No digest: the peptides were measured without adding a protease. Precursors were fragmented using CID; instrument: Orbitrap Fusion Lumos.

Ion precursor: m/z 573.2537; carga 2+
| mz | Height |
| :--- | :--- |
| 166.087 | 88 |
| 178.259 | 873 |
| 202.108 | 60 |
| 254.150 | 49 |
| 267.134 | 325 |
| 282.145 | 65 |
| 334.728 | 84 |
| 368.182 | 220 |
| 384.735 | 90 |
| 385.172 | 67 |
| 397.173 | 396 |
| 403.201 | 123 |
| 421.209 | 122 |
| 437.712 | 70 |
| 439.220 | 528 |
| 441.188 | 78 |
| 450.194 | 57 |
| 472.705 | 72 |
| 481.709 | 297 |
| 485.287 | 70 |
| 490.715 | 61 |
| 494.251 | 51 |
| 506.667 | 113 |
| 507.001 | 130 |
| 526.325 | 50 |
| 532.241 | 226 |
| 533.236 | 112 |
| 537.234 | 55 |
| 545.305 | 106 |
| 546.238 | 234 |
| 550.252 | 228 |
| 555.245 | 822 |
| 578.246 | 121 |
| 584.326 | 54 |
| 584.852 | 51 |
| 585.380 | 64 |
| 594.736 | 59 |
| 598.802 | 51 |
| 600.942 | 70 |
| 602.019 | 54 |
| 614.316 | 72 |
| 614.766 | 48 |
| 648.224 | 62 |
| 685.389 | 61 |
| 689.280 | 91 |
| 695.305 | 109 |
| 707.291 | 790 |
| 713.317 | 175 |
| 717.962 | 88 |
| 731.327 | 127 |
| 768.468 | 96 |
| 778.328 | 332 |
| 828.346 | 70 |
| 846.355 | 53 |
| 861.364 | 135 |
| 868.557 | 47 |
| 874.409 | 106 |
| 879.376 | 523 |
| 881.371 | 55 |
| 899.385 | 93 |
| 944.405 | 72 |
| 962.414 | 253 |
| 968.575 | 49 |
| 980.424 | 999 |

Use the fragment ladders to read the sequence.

The 2+ precursor ion, m/z 573.2537, has neutral mass 1144.493 Da.

y ions: C-terminus first, starting mass water plus a proton (19.018):
y1 166.087: +147.069 = F
y2 267.134: +101.047 = T
y3 368.182: +101.048 = T
y4 439.220: +71.038 = A
y6 731.327: +292.107 = tentatively E + Y, order unknown
y7 846.355: +115.028 = D
What remains between the final y ion and the whole peptide (MH+)? 299.15 = tentatively L/I + W, order unknown

Beginning at a proton (1.007), read the b ions from the N-terminus:
b ion 578.246: +577.239 = a stretch of undetermined residues
b ion 707.291: +129.045 = E
b ion 778.328: +71.037 = A
b ion 879.376: +101.048 = T
b ion 980.424: +101.048 = T
From the end of the b ladder to the whole peptide (MH+, less water): 147.07 = F

Joining the ladders at b 578.246 and y 731.327: 163.07 = Y

Combined: [299.15]DYEATTF. These steps give only the mass of each gap.

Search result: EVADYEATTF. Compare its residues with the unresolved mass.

EVA accounts for the 299.15 gap (calc. 299.148).
Its calculated mass is 1144.492 Da, and the precursor gives 1144.493.

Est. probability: 0.99
Fragment ions: 166.087 is y1 | 267.134 is y2 | 282.145 is b3-H2O | 368.182 is y3 | 397.173 is b4-H2O | 421.209 is y4-H2O | 439.220 is y4 | 550.252 is y5-H2O | 578.246 is b5 | 689.280 is b6-H2O | 707.291 is b6 | 713.317 is y6-H2O | 731.327 is y6 | 778.328 is b7 | 828.346 is y7-H2O | 846.355 is y7 | 861.364 is b8-H2O | 879.376 is b8 | 899.385 is y8-H2O | 962.414 is b9-H2O | 980.424 is b9